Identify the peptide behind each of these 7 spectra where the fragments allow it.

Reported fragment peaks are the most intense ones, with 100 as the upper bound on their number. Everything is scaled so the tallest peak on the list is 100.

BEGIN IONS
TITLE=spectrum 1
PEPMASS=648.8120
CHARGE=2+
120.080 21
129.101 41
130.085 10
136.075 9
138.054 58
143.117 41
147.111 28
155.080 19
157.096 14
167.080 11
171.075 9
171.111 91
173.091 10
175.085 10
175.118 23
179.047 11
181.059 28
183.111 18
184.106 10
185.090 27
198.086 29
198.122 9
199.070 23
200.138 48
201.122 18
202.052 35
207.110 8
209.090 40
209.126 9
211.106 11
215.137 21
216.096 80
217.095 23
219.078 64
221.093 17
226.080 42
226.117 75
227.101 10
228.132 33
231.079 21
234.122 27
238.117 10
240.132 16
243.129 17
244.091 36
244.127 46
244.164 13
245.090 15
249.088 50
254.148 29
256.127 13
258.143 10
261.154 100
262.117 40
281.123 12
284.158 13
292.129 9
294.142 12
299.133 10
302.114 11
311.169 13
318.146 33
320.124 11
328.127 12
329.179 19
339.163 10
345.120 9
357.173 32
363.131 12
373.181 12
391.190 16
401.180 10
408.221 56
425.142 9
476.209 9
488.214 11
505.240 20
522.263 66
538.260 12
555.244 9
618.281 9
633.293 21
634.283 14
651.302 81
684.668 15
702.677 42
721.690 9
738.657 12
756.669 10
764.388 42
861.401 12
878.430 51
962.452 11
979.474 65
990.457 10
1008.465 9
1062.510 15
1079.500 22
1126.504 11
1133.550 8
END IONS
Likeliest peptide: no peptide assigned

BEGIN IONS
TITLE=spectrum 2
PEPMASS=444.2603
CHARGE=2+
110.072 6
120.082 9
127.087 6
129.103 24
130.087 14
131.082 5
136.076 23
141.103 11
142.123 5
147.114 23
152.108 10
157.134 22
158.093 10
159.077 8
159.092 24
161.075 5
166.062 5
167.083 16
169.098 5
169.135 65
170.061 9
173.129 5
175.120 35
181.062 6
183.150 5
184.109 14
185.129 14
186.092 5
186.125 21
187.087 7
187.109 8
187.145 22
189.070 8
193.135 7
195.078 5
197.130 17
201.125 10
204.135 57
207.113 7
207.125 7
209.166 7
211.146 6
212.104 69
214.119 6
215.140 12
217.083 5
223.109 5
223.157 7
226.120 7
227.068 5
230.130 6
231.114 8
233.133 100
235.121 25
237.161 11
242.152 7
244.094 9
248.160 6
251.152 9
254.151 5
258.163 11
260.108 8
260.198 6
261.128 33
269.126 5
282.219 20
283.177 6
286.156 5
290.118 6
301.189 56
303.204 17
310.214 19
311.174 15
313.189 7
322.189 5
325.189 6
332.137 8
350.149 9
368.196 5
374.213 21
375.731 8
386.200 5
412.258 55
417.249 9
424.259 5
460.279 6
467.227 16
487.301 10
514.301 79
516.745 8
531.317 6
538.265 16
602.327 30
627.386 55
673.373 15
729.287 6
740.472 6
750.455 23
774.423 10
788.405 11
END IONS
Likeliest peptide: unidentified

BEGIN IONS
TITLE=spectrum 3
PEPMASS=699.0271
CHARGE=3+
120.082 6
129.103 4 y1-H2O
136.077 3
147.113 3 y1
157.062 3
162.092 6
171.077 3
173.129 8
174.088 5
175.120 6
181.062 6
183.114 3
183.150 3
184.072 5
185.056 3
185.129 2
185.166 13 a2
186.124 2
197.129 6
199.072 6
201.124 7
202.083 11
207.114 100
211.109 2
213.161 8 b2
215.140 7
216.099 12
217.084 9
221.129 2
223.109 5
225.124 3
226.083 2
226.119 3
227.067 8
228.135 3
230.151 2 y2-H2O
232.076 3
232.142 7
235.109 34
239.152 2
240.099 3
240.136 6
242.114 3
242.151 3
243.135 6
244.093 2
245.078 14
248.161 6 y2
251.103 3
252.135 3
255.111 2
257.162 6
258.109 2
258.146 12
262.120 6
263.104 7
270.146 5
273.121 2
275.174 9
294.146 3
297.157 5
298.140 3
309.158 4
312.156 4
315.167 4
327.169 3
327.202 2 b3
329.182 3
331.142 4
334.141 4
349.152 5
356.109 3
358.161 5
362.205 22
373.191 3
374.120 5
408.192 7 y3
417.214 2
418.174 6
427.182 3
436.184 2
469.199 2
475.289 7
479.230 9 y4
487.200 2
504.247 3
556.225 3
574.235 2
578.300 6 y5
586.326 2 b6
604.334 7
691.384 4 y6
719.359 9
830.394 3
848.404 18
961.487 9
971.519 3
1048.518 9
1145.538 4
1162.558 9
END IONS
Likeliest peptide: VINSATSC[Carbamidomethyl]ALATSQLVAC[Carbamidomethyl]TK
Chance of being right: 90%
Also possible: n/a
Backbone bonds with an ion: 9 of 19
Protein: Talin (MGAL_10B081162, A0A8B6F0P5)

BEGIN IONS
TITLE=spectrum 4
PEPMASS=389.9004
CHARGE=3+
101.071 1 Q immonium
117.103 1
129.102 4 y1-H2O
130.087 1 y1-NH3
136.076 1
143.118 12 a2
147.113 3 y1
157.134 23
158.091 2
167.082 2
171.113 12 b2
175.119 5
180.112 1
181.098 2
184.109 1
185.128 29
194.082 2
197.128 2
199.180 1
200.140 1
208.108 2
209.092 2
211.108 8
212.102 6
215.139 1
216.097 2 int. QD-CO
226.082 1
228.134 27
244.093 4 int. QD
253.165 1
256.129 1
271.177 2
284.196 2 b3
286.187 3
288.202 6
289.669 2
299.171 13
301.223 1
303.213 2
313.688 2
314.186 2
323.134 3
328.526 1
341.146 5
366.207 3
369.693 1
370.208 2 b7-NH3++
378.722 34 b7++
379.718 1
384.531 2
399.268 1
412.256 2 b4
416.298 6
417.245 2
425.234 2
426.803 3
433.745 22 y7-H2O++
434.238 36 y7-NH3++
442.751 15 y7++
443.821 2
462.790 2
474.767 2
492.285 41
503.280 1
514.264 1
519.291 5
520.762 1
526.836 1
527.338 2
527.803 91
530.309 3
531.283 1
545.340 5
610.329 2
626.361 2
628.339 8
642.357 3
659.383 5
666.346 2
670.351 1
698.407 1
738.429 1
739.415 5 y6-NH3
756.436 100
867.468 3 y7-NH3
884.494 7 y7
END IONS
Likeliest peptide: GLLQDKTHKK
Chance of being right: 55%
Also possible: something else (45%)

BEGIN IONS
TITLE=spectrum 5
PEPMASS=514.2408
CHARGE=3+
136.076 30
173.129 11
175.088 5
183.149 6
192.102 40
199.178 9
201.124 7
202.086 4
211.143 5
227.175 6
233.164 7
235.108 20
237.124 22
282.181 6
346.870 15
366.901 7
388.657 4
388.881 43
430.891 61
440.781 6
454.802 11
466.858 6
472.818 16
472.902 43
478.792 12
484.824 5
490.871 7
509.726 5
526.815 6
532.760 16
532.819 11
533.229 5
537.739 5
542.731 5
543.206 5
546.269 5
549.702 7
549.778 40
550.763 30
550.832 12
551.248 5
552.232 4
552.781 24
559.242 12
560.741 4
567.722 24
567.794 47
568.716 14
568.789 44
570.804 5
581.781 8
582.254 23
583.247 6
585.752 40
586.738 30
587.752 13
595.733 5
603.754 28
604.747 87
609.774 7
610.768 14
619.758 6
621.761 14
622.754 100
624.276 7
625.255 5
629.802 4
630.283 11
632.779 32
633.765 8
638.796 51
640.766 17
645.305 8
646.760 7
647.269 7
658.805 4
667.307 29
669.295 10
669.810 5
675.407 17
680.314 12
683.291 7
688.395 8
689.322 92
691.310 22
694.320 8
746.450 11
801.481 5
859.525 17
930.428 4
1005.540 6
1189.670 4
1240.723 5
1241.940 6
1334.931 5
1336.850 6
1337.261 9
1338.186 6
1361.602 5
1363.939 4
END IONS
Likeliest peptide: unidentified

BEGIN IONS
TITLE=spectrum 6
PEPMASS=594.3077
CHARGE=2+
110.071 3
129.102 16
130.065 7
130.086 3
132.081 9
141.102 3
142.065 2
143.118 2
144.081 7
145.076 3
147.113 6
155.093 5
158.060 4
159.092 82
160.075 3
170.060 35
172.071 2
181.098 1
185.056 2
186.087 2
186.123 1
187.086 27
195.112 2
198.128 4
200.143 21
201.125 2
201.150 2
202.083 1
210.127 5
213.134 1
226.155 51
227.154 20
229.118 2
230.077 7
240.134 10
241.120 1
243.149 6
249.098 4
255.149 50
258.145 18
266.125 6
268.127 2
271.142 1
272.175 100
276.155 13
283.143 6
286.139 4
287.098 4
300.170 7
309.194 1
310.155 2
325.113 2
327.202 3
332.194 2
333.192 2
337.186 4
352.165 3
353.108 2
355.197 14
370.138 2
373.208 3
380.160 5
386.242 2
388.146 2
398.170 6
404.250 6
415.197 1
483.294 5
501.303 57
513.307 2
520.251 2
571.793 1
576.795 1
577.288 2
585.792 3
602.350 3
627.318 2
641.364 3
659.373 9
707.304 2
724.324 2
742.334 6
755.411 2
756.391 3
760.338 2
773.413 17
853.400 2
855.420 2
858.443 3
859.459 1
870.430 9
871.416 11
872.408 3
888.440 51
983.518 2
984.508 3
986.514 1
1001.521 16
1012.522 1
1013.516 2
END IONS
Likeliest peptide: not identified

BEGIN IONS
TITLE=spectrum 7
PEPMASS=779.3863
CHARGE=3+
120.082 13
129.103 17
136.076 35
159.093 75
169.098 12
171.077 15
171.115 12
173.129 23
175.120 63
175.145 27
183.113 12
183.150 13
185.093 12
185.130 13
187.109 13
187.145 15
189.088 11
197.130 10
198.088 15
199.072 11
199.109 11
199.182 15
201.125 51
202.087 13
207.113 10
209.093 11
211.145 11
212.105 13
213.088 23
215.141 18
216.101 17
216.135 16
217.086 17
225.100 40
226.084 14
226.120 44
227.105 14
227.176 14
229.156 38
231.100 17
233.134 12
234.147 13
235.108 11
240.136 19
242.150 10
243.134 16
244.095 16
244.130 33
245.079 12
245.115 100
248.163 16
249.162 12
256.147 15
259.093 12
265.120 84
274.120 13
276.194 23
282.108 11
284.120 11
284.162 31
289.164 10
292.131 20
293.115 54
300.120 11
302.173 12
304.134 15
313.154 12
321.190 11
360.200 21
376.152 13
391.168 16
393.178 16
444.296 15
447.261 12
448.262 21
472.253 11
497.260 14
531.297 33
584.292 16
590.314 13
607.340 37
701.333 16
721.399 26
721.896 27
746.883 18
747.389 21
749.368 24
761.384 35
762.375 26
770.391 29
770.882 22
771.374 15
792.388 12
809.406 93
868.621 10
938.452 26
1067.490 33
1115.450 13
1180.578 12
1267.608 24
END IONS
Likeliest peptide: unidentified

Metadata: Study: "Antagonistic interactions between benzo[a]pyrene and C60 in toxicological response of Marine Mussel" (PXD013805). Species sampled: Mytilus galloprovincialis. The sample: material: digestive gland. Protease for the digest: trypsin. MS used: LTQ Orbitrap Velos.